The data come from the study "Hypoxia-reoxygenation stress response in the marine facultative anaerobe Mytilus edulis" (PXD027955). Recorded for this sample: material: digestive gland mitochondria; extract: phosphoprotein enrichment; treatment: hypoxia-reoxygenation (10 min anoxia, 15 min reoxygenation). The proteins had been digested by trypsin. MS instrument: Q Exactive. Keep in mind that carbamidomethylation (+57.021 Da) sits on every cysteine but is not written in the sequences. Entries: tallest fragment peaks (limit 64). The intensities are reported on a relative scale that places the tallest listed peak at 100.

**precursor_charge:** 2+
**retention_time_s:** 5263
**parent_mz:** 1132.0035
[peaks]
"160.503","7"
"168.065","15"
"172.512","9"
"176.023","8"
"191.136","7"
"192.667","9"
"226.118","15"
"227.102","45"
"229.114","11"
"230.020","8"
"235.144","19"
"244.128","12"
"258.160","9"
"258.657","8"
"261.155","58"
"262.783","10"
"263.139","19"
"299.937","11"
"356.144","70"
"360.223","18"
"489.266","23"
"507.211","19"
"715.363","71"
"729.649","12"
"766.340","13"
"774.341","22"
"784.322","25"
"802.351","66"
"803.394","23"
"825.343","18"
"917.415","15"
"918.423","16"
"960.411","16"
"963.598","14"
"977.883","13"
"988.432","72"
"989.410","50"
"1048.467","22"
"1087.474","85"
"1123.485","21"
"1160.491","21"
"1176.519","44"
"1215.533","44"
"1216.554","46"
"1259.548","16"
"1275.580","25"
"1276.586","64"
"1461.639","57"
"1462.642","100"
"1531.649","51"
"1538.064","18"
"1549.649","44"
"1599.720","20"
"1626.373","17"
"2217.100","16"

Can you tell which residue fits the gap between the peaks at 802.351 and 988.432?
The observed gap, 186.081, agrees with the residue mass of tryptophan (W), 186.079.

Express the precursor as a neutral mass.
2261.992 Da, which is the difference m/z − 1.00728 multiplied by 2.

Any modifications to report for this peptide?
Negative.

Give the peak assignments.
m/z 261.155: y(2) +NK
m/z 360.223: y(3) +V
m/z 489.266: y(4) +E
m/z 715.363: y(6) +PE
m/z 917.415: y(8) +DS
m/z 1048.467: y(9) +M
m/z 1176.519: y(10) +Q
m/z 1275.580: y(11) +V
m/z 263.139: b(2) +YV
m/z 507.211: b(4) +ED
m/z 802.351: b(7) +ASH
m/z 988.432: b(8) +W
m/z 1087.474: b(9) +V
m/z 1215.533: b(10) +Q
m/z 1461.639: b(12) +MD
m/z 244.128: y(2)-17
m/z 784.322: b(7)-18
m/z 235.144: a(2)
m/z 774.341: a(7)
m/z 1123.485: p-17^2
m/z 227.102: int(PE)
m/z 356.144: int(PEE)
m/z 918.423: y(8) 13C
m/z 1462.642: b(12) 13C

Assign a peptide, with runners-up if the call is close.
  YVEDASHWVQMDSPEEVNK	0.99

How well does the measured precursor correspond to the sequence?
Theoretical m/z 1132.0022; mass error +1.1 ppm.

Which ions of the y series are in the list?
y2, y3, y4, y6, y8, y9, y10 and y11.